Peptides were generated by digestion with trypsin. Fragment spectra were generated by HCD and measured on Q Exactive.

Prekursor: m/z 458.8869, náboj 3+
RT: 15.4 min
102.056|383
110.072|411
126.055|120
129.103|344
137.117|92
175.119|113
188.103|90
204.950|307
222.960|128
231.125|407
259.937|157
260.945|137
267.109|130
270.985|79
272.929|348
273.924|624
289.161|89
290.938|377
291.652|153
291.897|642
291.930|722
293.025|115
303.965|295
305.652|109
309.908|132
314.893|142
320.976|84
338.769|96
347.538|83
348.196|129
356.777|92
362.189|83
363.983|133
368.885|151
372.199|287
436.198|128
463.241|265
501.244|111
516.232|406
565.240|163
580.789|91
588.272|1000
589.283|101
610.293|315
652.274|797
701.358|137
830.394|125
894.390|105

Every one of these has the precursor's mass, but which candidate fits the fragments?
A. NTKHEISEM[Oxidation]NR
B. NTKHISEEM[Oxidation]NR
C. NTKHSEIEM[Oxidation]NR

A
b and y ions that find a matching peak: 10 for A, 6 for B and 6 for C.

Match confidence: confident, 99%
Matched peaks:
imm. E 102.056
imm. H 110.072
y1 175.119
a2 188.103
y2 289.161
b5++ 305.652
b6++ 362.189
y3-CH4SO 372.199
y3 436.198
b4-H2O 463.241
y4-CH4SO 501.244
y8++ 516.232
y4 565.240
y5-CH4SO 588.272
b5 610.293
y5 652.274
y6-CH4SO 701.358
y7 894.390